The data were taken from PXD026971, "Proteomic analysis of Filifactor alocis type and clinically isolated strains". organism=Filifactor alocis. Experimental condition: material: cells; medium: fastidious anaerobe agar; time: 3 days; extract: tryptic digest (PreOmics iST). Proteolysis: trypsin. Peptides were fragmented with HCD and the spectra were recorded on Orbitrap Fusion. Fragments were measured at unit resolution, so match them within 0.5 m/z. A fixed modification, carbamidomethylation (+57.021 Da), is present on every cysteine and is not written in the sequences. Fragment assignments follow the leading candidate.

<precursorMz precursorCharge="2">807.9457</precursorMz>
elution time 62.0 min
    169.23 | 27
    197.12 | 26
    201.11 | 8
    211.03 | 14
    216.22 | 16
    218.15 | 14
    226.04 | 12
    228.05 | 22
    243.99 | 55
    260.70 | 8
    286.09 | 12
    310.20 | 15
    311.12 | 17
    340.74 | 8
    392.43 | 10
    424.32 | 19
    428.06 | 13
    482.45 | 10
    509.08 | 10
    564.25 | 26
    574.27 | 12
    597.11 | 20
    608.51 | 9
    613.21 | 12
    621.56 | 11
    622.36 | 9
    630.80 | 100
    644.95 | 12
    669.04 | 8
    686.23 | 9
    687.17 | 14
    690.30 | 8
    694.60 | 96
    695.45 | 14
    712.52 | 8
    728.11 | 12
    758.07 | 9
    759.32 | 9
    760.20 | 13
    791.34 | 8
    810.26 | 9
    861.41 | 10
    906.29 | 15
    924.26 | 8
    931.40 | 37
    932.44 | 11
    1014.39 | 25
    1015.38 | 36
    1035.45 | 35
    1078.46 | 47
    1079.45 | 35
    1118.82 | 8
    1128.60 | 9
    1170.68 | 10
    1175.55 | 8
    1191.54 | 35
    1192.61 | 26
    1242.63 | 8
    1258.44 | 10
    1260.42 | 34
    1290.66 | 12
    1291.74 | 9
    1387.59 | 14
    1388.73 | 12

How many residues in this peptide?
Its length is 15 residues.

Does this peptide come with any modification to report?
No, nothing to report.

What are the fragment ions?
218.15 y2 +AK | 574.27 y5 +KLD | 759.32 y7 +NA | 931.40 y9 +GD | 1078.46 y10 +F | 1191.54 y11 +L | 1290.66 y12 +V | 1387.59 y13 +P | 694.60 y13^2 | 228.05 b2 +LN | 424.32 b4 +PV | 201.11 y2-NH3 | 211.03 b2-NH3 | 932.44 y9 iso1 | 1079.45 y10 iso1 | 1192.61 y11 iso1 | 1291.74 y12 iso1 | 1388.73 y13 iso1

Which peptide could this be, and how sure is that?
LNPVLFGDNAKLDAK (almost certain, 99%)